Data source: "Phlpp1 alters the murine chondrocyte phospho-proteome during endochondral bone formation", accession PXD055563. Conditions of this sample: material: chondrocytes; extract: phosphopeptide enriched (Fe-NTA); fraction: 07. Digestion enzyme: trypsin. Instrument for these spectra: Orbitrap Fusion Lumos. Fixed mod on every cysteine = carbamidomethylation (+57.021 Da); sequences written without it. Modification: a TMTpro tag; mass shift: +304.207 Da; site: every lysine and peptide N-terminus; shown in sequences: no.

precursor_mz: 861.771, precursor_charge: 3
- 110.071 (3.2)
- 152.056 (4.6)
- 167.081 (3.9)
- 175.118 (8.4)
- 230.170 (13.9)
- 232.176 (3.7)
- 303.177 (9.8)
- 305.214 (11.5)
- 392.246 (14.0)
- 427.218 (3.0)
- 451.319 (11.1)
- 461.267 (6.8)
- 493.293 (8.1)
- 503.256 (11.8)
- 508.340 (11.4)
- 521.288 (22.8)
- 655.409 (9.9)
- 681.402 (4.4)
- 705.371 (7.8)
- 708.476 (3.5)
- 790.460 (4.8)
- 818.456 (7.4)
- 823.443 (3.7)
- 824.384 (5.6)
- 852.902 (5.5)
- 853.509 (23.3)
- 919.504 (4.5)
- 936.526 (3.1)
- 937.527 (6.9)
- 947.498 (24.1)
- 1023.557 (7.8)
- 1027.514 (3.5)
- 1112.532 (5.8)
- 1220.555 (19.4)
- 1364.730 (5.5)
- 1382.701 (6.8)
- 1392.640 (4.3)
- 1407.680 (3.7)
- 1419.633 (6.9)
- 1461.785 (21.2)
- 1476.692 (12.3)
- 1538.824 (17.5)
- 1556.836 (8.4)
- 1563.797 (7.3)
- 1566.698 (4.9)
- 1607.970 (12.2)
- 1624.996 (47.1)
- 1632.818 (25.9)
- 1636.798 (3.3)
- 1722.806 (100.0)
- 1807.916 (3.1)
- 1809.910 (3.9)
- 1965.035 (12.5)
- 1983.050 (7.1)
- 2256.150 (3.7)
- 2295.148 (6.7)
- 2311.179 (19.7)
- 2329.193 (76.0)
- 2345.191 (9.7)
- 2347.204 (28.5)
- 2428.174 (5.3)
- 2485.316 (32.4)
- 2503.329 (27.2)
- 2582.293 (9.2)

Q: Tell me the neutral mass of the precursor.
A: Using (m/z − 1.00728) × 3, the mass is 2582.291 Da.

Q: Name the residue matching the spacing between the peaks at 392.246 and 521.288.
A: Here the gap is 129.042, a match for glutamate (E) with its residue mass of 129.043.

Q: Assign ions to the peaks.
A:
mz,ion
451.319,y1
508.340,y2
655.409,y3
853.509,y5
1636.798,y11
392.246,b1
521.288,b2
705.371,b4
818.456,b5
947.498,b6
1563.797,b11
1538.824,y11-H3PO4
1965.035,y15-H3PO4
1632.818,b12-H3PO4
493.293,a2
790.460,a5
919.504,a6
427.218,int EPSL
305.214,cleaved tag

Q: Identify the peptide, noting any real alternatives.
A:
1. SEPSLEPESFRS[+79.9663]PTFGK (secure, 98%)

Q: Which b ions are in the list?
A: b1, b2, b4, b5, b6 and b11.